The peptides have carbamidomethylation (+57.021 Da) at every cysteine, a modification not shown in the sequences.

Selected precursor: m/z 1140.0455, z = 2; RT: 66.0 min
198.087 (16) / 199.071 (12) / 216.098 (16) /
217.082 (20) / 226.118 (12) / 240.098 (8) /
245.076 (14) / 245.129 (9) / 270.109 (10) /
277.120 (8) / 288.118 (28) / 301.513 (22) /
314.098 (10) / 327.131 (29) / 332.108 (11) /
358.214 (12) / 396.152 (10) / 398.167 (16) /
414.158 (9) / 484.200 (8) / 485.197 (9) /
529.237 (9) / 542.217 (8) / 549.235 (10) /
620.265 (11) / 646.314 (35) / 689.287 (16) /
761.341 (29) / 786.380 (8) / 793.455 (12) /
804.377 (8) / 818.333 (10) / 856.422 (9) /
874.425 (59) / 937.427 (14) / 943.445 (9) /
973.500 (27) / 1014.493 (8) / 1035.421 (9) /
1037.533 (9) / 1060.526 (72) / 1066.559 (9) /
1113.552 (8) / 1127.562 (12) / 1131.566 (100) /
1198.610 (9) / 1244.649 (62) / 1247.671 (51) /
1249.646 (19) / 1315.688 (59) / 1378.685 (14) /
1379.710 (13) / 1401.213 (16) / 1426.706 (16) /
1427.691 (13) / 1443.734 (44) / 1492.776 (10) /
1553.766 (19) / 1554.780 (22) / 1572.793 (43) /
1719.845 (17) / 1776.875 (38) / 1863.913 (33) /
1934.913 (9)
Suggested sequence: GASEASGFEQALASVLDRQEDV [confident, 99%]
Mods: none | Elemental formula: C95H151N27O38 | Theoretical neutral mass: 2278.0713 Da | Precursor mass error: +2.2 ppm | Matched intensity: 70% | Order not shown by the fragments: G1-S3, R18-V22
Marked peaks: 198.087: b3-H2O | 199.071: SE-H2O internal | 216.098: b3 | 217.082: SE internal | 245.076: ED internal | 270.109: ASE-H2O internal | 277.120: FE internal | 288.118: ASE internal | 327.131: b4-H2O | 398.167: b5-H2O | 485.197: b6-H2O | 529.237: DRQE internal | 542.217: b7-H2O | 646.314: y5 | 689.287: b8-H2O | 761.341: y6 | 818.333: b9-H2O | 856.422: y7-H2O | 874.425: y7 | 973.500: y8 | 1035.421: b11 | 1060.526: y9 | 1113.552: y10-H2O | 1131.566: y10 | 1244.649: y11 | 1315.688: y12 | 1426.706: y13-NH3 | 1443.734: y13 | 1554.780: y14-H2O | 1572.793: y14 | 1719.845: y15 | 1776.875: y16 | 1863.913: y17 | 1934.913: y18

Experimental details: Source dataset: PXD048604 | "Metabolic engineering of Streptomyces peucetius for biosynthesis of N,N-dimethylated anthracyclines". The sample is from Streptomyces peucetius subsp. caesius. Digest: trypsin. Recorded with HCD fragmentation (instrument: Q Exactive HF).